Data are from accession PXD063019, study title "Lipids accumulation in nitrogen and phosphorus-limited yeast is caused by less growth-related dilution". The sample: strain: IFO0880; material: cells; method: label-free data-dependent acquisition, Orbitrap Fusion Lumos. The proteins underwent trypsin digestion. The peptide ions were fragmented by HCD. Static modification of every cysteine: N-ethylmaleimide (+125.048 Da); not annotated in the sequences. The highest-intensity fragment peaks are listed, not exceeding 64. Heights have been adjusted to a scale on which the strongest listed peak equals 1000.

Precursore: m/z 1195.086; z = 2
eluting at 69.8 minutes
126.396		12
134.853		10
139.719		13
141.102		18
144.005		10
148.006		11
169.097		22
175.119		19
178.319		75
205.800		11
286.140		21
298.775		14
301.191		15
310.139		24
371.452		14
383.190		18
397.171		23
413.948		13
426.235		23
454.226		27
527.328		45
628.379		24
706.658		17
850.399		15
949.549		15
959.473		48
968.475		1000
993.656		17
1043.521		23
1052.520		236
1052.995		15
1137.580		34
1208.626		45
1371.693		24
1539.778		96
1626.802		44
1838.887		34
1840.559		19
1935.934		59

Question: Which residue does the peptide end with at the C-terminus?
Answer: Arginine, written R.

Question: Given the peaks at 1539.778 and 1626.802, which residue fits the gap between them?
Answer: The two peaks differ by 87.024; this matches serine (S), residue mass 87.032.

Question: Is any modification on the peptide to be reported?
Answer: No, none.

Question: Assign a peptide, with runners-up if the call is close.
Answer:
1. DGLPAPPDSPAYASTSAYTPAALR: almost certain

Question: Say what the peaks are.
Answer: y19^2 (968.48); y21^2 (1052.52); y15 (1539.78); y19 (1935.93); y19-H2O^2 (959.47); y5 (527.33); y12 (1208.63); y16 (1626.80); y18 (1838.89); y11 (1137.58); b5 (454.23); y6 (628.38); internal PPD (310.14); y13 (1371.69); y21-H2O^2 (1043.52); a5 (426.24); internal PPDS (397.17); internal PA (169.10); b3 (286.14); y1 (175.12); b4 (383.19); internal PA-CO (141.10); b9 (850.40)

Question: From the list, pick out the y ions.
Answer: y1, y5, y6, y11, y12, y13, y15, y16, y18, y19 and y21.

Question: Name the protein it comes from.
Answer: Capsular associated protein (FGENESH: predicted gene_6.352, A0A0K3CCT8, Rhodotorula toruloides), residues 6 to 29 (not unique: other genes encoding it, 2).

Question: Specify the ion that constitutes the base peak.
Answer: What appears at m/z 968.475 is y19^2, namely the last 19 residues (PPDSPAYASTSAYTPAALR), charge 2+.

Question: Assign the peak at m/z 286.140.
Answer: The peak at m/z 286.140 is b3: the first 3 residues (DGL), charge 1+.